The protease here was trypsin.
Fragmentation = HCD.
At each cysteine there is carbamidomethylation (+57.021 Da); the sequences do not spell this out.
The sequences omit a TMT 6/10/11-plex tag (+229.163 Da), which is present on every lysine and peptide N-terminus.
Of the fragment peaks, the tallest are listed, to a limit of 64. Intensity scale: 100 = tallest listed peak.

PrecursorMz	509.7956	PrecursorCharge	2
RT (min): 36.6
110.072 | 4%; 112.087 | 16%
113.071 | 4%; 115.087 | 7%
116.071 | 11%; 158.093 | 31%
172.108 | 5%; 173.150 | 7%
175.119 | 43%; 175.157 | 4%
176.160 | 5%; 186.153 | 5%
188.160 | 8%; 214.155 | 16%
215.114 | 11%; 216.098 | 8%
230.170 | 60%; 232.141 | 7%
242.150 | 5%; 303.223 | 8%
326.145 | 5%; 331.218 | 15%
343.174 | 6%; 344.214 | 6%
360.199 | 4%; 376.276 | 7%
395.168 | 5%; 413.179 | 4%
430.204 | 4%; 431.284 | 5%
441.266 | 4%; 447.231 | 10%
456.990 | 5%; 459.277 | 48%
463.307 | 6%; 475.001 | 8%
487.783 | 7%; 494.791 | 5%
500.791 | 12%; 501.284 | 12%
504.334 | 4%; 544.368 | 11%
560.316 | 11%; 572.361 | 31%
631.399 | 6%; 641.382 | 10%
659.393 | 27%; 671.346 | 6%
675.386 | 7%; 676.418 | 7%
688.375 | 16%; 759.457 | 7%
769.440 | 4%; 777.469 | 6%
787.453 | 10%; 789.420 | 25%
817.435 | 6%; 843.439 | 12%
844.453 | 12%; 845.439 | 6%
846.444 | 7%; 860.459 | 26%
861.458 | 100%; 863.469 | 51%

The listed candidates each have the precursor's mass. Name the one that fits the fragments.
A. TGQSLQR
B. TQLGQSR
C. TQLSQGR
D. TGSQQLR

Answer: C (TQLSQGR). For the b and y ions, the match counts are 3 for A, 7 for B, 11 for C and 3 for D.

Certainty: very strong, 99%
Ions assigned: cleaved tag at 230.170; b2+ at 459.277; y1+ at 175.119; b3+ at 572.361; y1-NH3+ at 158.093; b4+ at 659.393; immonium R-NH3 at 112.087; internal QL-CO at 214.155; y6+ at 688.375; b1+ at 331.218; parent-NH3++ at 501.284; parent-H2O++ at 500.791; y5+ at 560.316; y2-NH3+ at 215.114; a3+ at 544.368; y4+ at 447.231; b5+ at 787.453; b4-H2O+ at 641.382; internal SQ at 216.098; a1+ at 303.223; a5+ at 759.457; y2+ at 232.141; y6-NH3+ at 671.346; a4+ at 631.399; y3-NH3+ at 343.174; a2+ at 431.284; internal QL at 242.150; y3+ at 360.199; b5-H2O+ at 769.440; b2-H2O+ at 441.266; y4-NH3+ at 430.204